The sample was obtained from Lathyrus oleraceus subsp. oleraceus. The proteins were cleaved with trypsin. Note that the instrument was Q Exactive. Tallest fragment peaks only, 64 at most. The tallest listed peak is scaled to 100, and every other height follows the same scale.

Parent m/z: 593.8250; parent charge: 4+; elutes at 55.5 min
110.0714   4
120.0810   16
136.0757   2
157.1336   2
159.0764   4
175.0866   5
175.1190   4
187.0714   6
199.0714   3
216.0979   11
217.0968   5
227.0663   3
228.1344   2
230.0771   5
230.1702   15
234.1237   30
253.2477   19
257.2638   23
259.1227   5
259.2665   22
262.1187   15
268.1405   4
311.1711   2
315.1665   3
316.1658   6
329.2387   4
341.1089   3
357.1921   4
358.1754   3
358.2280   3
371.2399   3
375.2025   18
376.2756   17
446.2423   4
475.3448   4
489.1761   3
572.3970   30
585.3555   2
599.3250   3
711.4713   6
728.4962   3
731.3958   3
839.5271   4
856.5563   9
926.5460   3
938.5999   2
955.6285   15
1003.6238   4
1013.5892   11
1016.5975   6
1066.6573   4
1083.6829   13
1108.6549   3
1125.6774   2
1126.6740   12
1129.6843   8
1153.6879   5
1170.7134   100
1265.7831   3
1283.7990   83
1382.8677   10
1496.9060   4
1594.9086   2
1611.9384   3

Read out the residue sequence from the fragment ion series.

In neutral form, the 4+ precursor at m/z 593.8250 has a mass of 2371.271 Da.

Start at 19.018 (water plus a proton) and follow the y series from the C-terminus:
y1 376.2756: +357.2578 = K(+229.16)
y2 475.3448: +99.0692 = V
y3 572.3970: +97.0522 = P
y4 728.4962: +156.0992 = R
y5 856.5563: +128.0601 = Q
y6 955.6285: +99.0722 = V
y7 1083.6829: +128.0544 = Q
y8 1170.7134: +87.0305 = S
y9 1283.7990: +113.0856 = L/I
y10 1382.8677: +99.0687 = V
y11 1496.9060: +114.0383 = N
y12 1611.9384: +115.0324 = D
Taking the last y ion from MH+ leaves 760.34 = unidentified residues

b ladder from the N-terminus, baseline proton = 1.007:
b2 262.1187: +261.1114 = possibly F + N
b3 375.2025: +113.0838 = L/I
b4 446.2423: +71.0398 = A

From b 446.2423, y 1611.9384 and the neutral mass: 315.10 = possibly E + W

Together the steps give [261.1114 Da]LA[315.10 Da]DNVLSQVQRPVK(tmt), with each open stretch written as its mass. Read L as L or I.

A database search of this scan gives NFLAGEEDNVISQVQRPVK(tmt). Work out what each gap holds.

261.1114 Da is NF, whose residues add up to 261.111.
315.10 Da is GEE, whose residues add up to 315.107.
The whole peptide comes to 2371.270 Da, against 2371.271 measured.

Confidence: 0.99
Peak assignments:
F immonium	120.08
int(GE-CO)	159.08
int(GE)	187.07
int(SQ)	216.10
int(QV)	228.13
int(DN)	230.08
tag ion	230.17
a2+	234.12
b2+	262.12
int(SQV)	315.17
b3-H2O+	357.19
b3-NH3+	358.18
b3+	375.20
y1+	376.28
b4+	446.24
y2+	475.34
y3+	572.40
y4-NH3+	711.47
y4+	728.50
y5-NH3+	839.53
y5+	856.56
y6-NH3+	938.60
y6+	955.63
y7-NH3+	1066.66
y7+	1083.68
y8-NH3+	1153.69
y8+	1170.71
y9-H2O+	1265.78
y9+	1283.80
y10+	1382.87
y11+	1496.91
y12-NH3+	1594.91
y12+	1611.94